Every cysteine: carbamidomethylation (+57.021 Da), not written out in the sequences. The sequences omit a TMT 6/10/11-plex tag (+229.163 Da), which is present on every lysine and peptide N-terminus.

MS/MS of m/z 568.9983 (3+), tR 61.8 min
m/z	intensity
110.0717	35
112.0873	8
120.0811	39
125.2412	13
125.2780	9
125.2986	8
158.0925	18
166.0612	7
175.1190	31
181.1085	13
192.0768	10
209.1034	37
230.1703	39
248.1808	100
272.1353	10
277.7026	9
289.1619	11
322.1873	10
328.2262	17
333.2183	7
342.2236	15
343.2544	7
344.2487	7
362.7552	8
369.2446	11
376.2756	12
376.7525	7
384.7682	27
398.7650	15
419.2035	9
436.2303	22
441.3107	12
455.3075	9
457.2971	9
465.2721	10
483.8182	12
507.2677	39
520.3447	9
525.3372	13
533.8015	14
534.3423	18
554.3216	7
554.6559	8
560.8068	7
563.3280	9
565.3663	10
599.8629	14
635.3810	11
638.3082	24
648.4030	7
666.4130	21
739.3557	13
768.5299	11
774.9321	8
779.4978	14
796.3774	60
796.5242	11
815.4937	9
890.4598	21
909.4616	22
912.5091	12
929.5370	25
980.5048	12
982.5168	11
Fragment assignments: [(112.09, "imm. R-NH3"), (120.08, "imm. F"), (158.09, "y1-NH3"), (175.12, "y1"), (230.17, "intact tag"), (272.14, "y3-NH3"), (289.16, "y3"), (333.22, "b4-H2O^2"), (342.22, "b4^2"), (398.77, "b5^2"), (419.20, "y4-NH3"), (436.23, "y4"), (455.31, "b6^2"), (483.82, "b7^2"), (507.27, "y5"), (525.34, "b8-H2O^2"), (534.34, "b8^2"), (563.33, "p-NH3^3"), (565.37, "b3-NH3"), (599.86, "b9^2"), (635.38, "b10^2"), (638.31, "y6"), (666.41, "b4-NH3"), (739.36, "y7"), (768.53, "a5"), (779.50, "b5-NH3"), (796.38, "y8"), (796.52, "b5"), (909.46, "y9")]
Rank 1: RPVTLLGTMAFGGR (very high)
PTMs: only the fixed ones | Chemical formula: C73[13C]4H130N21[15N]O19S | Calculated mass: 1703.9708 Da | Precursor mass error: +1.3 ppm | Matched intensity: 50% | Backbone bonds with an ion: 9 of 13 | From protein: Aldo-keto reductase family 7, member A3 (aflatoxin aldehyde reductase) (akr7a3, A0A8C4YXL0) | Taxon: Gadus morhua | Neutral mass: 1703.973 Da | Order not fixed by the main ion series: R1-T4

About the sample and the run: The origin of the sample is Gadus morhua. Sample conditions: material: liver. The protease used was trypsin. Acquisition details: instrument Q Exactive, fragmentation HCD.